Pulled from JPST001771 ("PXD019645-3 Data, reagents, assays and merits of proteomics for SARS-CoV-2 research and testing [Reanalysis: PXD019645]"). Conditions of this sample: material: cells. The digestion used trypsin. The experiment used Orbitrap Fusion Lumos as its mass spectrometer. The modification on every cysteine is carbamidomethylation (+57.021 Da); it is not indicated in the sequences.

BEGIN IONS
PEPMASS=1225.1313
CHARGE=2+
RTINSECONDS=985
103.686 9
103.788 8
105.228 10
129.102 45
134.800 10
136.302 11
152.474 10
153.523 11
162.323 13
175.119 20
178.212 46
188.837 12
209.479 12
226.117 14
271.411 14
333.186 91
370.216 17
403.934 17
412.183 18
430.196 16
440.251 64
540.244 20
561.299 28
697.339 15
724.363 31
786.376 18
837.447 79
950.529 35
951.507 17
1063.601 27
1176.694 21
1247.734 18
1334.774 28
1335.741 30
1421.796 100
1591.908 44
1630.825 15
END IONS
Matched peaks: y1 at 175.119; y3 at 333.186; b4-H2O at 412.183; b4 at 430.196; b5-H2O at 540.244; y5 at 561.299; y6 at 724.363; y7 at 837.447; y8 at 950.529; y9 at 1063.601; y10 at 1176.694; y11 at 1247.734; y12 at 1334.774; y13 at 1421.796; y15 at 1591.908
Match: ADKDQANDGLSSALLILYLDSAR
Conf.: confident
Formula: C105H173N29O38 | Monoisotopic mass: 2448.2496 Da | Share of listed intensity explained: 58% | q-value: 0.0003 | Measured neutral mass: 2448.248 Da